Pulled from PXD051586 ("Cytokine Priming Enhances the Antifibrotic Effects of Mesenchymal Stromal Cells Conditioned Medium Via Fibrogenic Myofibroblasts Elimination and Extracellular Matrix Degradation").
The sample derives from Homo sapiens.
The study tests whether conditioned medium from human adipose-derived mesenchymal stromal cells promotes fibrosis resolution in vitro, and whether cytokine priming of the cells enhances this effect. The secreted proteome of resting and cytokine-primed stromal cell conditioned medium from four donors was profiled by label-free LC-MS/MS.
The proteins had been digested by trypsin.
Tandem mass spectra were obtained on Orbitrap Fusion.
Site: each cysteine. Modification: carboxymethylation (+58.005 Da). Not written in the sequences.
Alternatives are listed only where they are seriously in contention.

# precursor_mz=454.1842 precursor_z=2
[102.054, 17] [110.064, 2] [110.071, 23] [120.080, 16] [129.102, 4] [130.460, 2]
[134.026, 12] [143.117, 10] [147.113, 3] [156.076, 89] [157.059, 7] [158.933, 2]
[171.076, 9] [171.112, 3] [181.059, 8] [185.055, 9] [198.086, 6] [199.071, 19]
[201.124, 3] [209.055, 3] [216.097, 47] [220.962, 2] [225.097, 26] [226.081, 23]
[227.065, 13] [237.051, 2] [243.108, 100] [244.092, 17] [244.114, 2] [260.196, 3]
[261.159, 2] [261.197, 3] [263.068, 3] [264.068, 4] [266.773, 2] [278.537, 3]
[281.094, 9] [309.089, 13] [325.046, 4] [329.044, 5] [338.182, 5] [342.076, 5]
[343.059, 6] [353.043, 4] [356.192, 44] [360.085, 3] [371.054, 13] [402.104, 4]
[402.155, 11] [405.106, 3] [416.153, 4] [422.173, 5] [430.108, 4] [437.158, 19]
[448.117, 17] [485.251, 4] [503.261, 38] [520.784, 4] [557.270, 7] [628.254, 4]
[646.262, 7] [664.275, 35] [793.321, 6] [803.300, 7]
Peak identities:
243.11 y2
156.08 y1
216.10 a2
356.19 y3
503.26 y4
664.28 y5
225.10 y2-H2O
226.08 b2-H2O
110.07 immonium H
244.09 b2
102.05 immonium E
120.08 immonium F
227.07 b2-NH3
309.09 internal CF
281.09 internal CF-CO
646.26 y5-H2O
793.32 y6
422.17 internal CFL
338.18 y3-H2O
485.25 y4-H2O
405.11 b3
201.12 internal LS
261.16 internal FL
Rank 1: NECFLSH
Confidence: high
Elemental formula: C38H54N10O14S | Error: -0.4 ppm | Matched intensity: 69% | Cleavages seen: 6 of 6 | Protein match: Albumin (ALB, P02769) | Protein positions: 123-129 | Protein's organism: Bos taurus | Stretches of unproven order: none